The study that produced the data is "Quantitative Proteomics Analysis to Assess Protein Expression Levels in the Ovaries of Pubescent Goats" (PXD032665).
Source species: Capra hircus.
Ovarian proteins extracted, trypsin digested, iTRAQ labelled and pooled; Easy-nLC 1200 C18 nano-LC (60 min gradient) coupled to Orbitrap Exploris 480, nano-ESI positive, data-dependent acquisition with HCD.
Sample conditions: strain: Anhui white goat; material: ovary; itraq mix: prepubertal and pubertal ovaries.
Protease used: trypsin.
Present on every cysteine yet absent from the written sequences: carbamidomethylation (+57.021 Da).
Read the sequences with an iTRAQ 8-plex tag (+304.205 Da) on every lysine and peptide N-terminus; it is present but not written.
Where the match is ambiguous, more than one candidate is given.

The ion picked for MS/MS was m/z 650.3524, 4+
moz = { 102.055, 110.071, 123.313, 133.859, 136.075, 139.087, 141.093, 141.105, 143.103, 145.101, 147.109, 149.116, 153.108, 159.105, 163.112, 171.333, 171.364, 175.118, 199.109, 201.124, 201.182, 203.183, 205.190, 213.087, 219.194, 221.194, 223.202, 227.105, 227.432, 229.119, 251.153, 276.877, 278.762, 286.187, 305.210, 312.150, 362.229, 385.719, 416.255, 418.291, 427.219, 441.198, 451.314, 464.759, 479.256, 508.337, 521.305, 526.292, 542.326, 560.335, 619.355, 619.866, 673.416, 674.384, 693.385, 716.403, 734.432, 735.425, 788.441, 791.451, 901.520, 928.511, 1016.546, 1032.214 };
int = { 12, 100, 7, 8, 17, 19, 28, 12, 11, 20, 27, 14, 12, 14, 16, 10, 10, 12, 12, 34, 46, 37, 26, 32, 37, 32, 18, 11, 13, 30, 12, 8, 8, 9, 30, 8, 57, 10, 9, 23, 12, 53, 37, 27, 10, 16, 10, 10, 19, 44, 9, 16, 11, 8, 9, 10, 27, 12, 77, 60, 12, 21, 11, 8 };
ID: GPTLDIDTPDIDIHGPEGK [near certain]
Calculated monoisotopic mass: 2597.3798 Da
Bond coverage: 12 of 18
Measured neutral mass: 2597.380 Da
Explained peaks: 110.07 [immonium H] | 788.44 [b5] | 791.45 [y5] | 362.23 [b1] | 441.20 [internal PDID] | 560.34 [b3] | 451.31 [y1] | 305.21 [cleaved tag] | 734.43 [y4] | 464.76 [y6++] | 928.51 [y6] | 542.33 [b3-H2O] | 508.34 [y2] | 102.06 [immonium E] | 901.52 [b6] | 427.22 [internal PTLD] | 1016.55 [b7] | 673.42 [b4] | 521.31 [y7++] | 479.26 [internal IDIH]